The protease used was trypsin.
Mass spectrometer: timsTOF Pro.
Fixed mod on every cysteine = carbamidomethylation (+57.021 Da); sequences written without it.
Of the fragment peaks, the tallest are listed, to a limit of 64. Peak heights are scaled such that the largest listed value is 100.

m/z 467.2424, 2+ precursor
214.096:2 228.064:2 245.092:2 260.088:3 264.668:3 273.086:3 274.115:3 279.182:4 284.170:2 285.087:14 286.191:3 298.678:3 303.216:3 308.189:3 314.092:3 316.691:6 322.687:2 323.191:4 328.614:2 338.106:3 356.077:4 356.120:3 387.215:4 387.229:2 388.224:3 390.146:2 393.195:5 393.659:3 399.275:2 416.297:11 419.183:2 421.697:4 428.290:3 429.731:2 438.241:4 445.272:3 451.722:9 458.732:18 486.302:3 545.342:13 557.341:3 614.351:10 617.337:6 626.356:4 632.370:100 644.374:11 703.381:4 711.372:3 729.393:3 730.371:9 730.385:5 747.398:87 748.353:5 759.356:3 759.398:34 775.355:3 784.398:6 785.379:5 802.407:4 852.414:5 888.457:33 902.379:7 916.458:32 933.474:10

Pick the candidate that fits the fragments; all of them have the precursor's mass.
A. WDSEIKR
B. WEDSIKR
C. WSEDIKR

It's A: WDSEIKR. Matched b and y ions stand at 7 for A, 4 for B and 5 for C.

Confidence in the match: 99%
Marked peaks:
y2	303.216
y3	416.297
y4	545.342
y5	632.370
y5^2	316.691
y6	747.398
b6	759.356
y2-NH3	286.191
y3-NH3	399.275
y5-H2O	614.351
y6-H2O	729.393
y6-NH3	730.371
a2	274.115
prec-NH3^2	458.732
prec	933.474